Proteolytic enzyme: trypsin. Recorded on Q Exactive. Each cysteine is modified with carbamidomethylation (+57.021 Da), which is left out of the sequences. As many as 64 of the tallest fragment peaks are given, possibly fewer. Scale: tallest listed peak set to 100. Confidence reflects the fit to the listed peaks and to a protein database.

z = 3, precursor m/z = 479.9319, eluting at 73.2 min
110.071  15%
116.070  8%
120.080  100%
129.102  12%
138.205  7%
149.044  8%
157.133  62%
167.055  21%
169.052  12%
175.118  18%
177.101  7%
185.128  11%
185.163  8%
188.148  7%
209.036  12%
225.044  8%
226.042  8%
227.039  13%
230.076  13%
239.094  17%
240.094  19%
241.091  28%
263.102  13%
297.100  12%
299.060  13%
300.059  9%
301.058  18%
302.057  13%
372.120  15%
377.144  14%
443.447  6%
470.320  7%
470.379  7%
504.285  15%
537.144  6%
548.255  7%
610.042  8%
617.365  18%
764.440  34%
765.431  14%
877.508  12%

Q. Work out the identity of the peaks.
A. 175.118 = y1 | 504.285 = y4 | 617.365 = y5 | 764.440 = y6 | 877.508 = y7 | 185.128 = b2 | 157.133 = a2 | 230.076 = int. DN | 263.102 = int. FD | 377.144 = int. FDN | 120.080 = Imm-F

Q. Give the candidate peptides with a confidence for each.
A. ALFDNLFLNSKR (near certain, 99%)

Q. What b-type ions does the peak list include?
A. b2.